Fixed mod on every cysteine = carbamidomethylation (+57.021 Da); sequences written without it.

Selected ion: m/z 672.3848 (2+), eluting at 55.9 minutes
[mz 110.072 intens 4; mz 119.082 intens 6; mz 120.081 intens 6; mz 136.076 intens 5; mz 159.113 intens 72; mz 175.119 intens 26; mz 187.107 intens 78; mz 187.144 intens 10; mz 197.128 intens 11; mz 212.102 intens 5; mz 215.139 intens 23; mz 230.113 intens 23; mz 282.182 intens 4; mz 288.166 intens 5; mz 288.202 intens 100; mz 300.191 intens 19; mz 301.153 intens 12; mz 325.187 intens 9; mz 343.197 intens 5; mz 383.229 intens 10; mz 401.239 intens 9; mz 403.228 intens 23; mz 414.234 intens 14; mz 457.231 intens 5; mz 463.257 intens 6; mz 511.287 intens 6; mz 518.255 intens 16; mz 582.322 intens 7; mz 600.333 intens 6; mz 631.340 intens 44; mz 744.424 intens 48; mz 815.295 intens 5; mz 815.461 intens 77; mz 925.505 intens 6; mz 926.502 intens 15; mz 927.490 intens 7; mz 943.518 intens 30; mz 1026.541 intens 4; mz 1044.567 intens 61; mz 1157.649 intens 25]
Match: SVITQAIIN(deam)DLR
Confidence in the match: near certain, 99%
Other candidates: none in contention
Molecular formula: C58H102N16O20 | Monoisotopic mass: 1342.7456 Da | Share of listed intensity explained: 93% | Cleavages seen: 10 of 11
Fragment ions: 175.119 [y1+]; 288.202 [y2+]; 403.228 [y3+]; 518.255 [y4+]; 631.340 [y5+]; 744.424 [y6+]; 815.461 [y7+]; 943.518 [y8+]; 1044.567 [y9+]; 1157.649 [y10+]; 187.107 [b2+]; 300.191 [b3+]; 401.239 [b4+]; 600.333 [b6+]; 925.505 [y8-H2O+]; 463.257 [y8-H2O++]; 282.182 [b3-H2O+]; 383.229 [b4-H2O+]; 511.287 [b5-H2O+]; 582.322 [b6-H2O+]; 159.113 [a2+]; 187.144 [int(IT-CO)]; 197.128 [int(IT-H2O)]; 212.102 [int(TQ-H2O)]; 215.139 [int(IT)]; 230.113 [int(TQ)]; 301.153 [int(TQA)]; 325.187 [int(ITQ-H2O)]; 343.197 [int(ITQ)]; 414.234 [int(ITQA)]; 457.231 [int(IIN(deam)D)]

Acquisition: The digesting enzyme was trypsin. Peptides were fragmented with HCD and the spectra were recorded on Q Exactive.